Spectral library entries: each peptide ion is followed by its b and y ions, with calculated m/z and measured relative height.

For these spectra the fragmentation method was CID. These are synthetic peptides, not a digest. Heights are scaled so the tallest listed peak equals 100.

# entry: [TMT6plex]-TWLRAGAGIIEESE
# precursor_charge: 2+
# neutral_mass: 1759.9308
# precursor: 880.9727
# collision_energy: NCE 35
Ion m/z        rel_int (%)    ion
331.218        5              b1
493.178        2              y4
517.297        5              b2
521.803        8              b8(2+)
578.345        22             b9(2+)
606.262        2              y5
630.381        6              b3
634.887        24             b10(2+)
699.409        80             b11(2+)
763.930        100            b12(2+)
776.367        2              y7
786.482        9              b4
807.446        47             b13(2+)
857.519        7              b5
914.541        3              b6
975.463        1              y10
985.578        6              b7
1042.599       6              b8
1131.564       9              y11
1155.684       16             b9
1244.648       7              y12
1268.768       12             b10
1397.810       7              b11
1430.727       11             y13
1526.853       3              b12

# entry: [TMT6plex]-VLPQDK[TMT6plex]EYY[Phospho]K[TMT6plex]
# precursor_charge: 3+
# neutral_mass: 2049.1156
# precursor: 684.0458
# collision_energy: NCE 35
Ion m/z        rel_int (%)    ion
329.239        20             b1
376.276        4              y1
442.323        30             b2
539.375        1              b3
570.363        11             b6(2+)
619.305        5              y2
634.838        100            y5(2+)
667.434        4              b4
692.352        2              y6(2+)
716.416        4              b8(2+)
756.381        19             y7(2+)
782.461        73             b5
804.907        53             y8(2+)
837.931        4              b9(2+)
861.449        33             y9(2+)
911.411        13             y4
1268.761       1              b7

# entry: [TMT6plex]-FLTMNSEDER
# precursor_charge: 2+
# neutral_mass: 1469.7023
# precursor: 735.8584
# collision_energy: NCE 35
Ion m/z        rel_int (%)    ion
304.162        57             y2
377.239        12             b1
419.188        3              y3
490.323        11             b2
491.201        2              y8(2+)
547.743        2              y9(2+)
548.231        1              y4
591.370        9              b3
635.263        2              y5
722.411        30             b4
749.306        25             y6
836.454        8              b5
880.346        6              y7
923.486        5              b6
981.394        15             y8
1052.528       12             b7
1094.478       13             y9
1167.555       100            b8
1296.598       12             b9

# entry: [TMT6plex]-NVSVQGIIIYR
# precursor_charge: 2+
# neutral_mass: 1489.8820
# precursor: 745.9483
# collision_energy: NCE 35
Ion m/z        rel_int (%)    ion
338.182        7              y2
344.213        52             b1
443.282        35             b2
451.266        11             y3
530.314        32             b3
564.350        16             y4
574.345        2              y10(2+)
629.382        23             b4
677.434        5              y5
734.456        26             y6
757.441        22             b5
814.462        50             b6
862.515        38             y7
927.546        62             b7
961.583        27             y8
1040.630       51             b8
1048.615       100            y9
1147.683       47             y10
1153.714       32             b9
1316.778       18             b10

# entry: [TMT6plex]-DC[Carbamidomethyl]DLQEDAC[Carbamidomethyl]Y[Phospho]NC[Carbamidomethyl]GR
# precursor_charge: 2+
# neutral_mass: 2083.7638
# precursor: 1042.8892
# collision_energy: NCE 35
Ion m/z        rel_int (%)    ion
345.197        10             b1
392.171        2              y3
505.228        4              b2
506.214        4              y4
548.173        3              y8(2+)
620.255        62             b3
733.339        12             b4
749.244        5              y5
861.397        17             b5
870.794        1              y13(2+)
909.274        7              y6
980.311        100            y7
990.440        28             b6
1095.338       15             y8
1105.467       89             b7
1176.504       9              b8
1224.381       5              y9
1336.535       8              b9
1465.524       35             y11
1579.564       3              b10
1580.551       4              y12
1693.607       2              b11
1740.581       6              y13
1910.659       2              b13

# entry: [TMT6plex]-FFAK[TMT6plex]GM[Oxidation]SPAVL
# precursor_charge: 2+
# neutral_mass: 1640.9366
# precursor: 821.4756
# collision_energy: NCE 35
Ion m/z        rel_int (%)    ion
377.239        10             b1
399.260        6              y4
486.292        3              y5
505.315        3              b5(2+)
524.307        9              b2
578.833        9              b6(2+)
595.344        7              b3
622.349        28             b7(2+)
670.875        1              b8(2+)
690.349        3              y7
706.394        53             b9(2+)
755.928        100            b10(2+)
952.602        10             b4
1009.624       3              b5
1047.607       4              y8
1118.644       4              y9
1156.659       4              b6
1243.691       7              b7
1265.713       4              y10

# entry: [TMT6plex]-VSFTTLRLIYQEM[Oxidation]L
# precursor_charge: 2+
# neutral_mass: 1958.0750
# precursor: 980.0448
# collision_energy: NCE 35
Ion m/z        rel_int (%)    ion
329.239        8              b1
416.271        4              b2
517.813        12             b7(2+)
563.339        4              b3
630.898        20             b9(2+)
664.387        12             b4
699.302        4              y5
712.429        8              b10(2+)
765.434        4              b5
776.458        16             b11(2+)
812.386        8              y6
815.929        4              y13(2+)
840.980        76             b12(2+)
878.518        12             b6
914.497        100            b13(2+)
925.470        8              y7
1034.620       4              b7
1081.571       4              y8
1147.704       8              b8
1260.788       24             b9
1396.750       4              y11
1423.851       12             b10
1551.910       8              b11
1630.851       12             y13

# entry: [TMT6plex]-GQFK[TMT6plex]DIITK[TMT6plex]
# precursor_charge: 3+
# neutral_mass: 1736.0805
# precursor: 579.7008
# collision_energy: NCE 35
Ion m/z        rel_int (%)    ion
376.276        4              y1
415.250        2              b2
460.292        5              b4(2+)
477.323        10             y2
517.805        100            b5(2+)
562.319        1              b3
588.392        2              y6(2+)
590.407        8              y3
630.889        7              b7(2+)
661.926        2              y7(2+)
681.413        2              b8(2+)
703.492        24             y4
725.955        2              y8(2+)
818.518        3              y5
1034.604       1              b5